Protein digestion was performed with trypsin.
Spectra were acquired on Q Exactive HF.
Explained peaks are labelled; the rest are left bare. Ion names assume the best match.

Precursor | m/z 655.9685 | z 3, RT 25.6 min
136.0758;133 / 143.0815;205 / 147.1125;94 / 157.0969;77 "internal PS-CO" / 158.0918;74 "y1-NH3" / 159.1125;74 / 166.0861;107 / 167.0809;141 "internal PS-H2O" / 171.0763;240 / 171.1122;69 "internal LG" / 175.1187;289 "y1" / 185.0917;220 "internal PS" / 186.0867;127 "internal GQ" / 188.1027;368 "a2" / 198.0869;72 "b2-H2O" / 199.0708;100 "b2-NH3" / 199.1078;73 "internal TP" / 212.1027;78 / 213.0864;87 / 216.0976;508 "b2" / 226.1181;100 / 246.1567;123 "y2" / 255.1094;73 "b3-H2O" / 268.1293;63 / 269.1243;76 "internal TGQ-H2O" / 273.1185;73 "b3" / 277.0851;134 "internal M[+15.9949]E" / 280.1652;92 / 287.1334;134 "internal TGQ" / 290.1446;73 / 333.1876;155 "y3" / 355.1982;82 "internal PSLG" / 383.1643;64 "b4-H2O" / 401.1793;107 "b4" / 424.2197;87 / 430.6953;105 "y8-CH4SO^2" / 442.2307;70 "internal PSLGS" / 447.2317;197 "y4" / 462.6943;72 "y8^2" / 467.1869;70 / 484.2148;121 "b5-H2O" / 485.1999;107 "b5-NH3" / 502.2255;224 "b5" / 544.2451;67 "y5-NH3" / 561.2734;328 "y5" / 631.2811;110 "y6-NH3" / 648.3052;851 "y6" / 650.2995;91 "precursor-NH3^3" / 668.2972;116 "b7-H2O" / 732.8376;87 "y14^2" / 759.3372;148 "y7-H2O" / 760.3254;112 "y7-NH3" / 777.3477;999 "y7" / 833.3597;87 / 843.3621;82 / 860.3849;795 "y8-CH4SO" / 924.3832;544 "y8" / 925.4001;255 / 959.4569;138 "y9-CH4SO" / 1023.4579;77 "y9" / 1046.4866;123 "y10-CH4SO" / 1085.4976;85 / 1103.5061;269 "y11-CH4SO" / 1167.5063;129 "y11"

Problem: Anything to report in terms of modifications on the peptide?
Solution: Yes. To report: oxidation on M12.

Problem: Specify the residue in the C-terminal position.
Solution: It is arginine (R).

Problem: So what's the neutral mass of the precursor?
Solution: That works out to 1964.884 Da: (m/z − 1.00728) × 3.

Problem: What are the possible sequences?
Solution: NTGQTPSLGSVM[+15.9949]ESNNSAR
Chance of being right: 0.99
Runners-up: none

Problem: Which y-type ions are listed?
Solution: y1, y2, y3, y4, y5, y6, y7, y8, y9, y11 and y14.